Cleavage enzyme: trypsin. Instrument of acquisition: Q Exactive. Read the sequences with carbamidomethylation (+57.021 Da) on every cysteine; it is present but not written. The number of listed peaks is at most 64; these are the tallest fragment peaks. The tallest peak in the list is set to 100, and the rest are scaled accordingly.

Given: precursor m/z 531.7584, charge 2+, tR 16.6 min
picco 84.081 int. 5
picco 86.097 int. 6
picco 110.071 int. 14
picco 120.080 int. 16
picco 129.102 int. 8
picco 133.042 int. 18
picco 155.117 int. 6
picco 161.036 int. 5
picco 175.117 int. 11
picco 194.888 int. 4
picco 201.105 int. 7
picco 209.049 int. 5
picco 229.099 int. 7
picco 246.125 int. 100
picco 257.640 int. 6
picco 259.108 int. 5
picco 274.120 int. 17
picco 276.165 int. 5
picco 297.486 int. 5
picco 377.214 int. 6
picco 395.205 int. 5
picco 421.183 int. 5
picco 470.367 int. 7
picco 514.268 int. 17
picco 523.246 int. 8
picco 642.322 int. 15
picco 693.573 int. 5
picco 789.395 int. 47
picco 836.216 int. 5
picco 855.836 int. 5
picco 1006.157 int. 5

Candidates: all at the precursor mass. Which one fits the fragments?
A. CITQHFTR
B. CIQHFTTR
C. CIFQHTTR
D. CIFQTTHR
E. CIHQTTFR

Select C (CIFQHTTR).

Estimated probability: 99%
What each peak is: [(175.117, "y1"), (276.165, "y2"), (377.214, "y3"), (514.268, "y4"), (257.640, "y4++"), (642.322, "y5"), (789.395, "y6"), (395.205, "y6++"), (274.120, "b2"), (421.183, "b3"), (133.042, "a1"), (246.125, "a2"), (523.246, "p-NH3++"), (86.097, "immonium L/I"), (110.071, "immonium H"), (120.080, "immonium F")]